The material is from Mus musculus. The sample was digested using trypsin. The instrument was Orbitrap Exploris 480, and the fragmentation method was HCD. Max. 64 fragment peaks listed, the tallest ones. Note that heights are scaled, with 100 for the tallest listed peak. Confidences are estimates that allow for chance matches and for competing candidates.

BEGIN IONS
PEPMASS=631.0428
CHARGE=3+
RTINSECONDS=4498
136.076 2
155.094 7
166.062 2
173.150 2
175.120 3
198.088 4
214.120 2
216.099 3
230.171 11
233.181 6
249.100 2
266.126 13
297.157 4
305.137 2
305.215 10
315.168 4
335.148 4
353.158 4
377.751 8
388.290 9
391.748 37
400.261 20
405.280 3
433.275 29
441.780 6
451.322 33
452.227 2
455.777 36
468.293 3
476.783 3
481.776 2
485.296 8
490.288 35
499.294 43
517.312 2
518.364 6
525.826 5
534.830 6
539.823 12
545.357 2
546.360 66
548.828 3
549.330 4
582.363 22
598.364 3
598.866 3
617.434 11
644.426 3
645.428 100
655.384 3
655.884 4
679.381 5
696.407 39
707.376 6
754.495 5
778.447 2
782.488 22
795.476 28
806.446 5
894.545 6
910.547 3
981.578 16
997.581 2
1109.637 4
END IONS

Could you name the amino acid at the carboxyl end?
Residue: lysine (K).

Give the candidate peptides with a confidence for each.
(+304.21)-QLVHQSVVNMK(+304.21) - almost certain

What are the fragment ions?
y1 (451.322); y2 (582.363); y3 (696.407); y4 (795.476); y5 (894.545); y6 (981.578); y7 (1109.637); b1 (433.275); b2 (546.360); b3 (645.428); b4 (782.488); b4++ (391.748); b5 (910.547); b5++ (455.777); b6 (997.581); b6++ (499.294); b7++ (548.828); b8++ (598.364); b9++ (655.384); y3-NH3 (679.381); y4-NH3 (778.447); b6-H2O++ (490.288); b7-H2O++ (539.823); a1 (405.280); a2 (518.364); a3 (617.434); a4 (754.495); QS-H2O internal (198.088); VN internal (214.120); QS internal (216.099); HQ internal (266.126); QSV-H2O internal (297.157); QSV internal (315.168); HQS-H2O internal (335.148); HQS internal (353.158); VHQS internal (452.227); tag ion (305.215); b8++ M+1 (598.866); b9++ M+1 (655.884)

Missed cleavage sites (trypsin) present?
None present.

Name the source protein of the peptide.
Cyclin-dependent kinase 12 (Cdk12, Q14AX6), residues 776 to 786.

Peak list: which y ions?
y1, y2, y3, y4, y5, y6 and y7.

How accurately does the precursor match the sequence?
The m/z should be 631.0408 in theory, so the error is +3.1 ppm.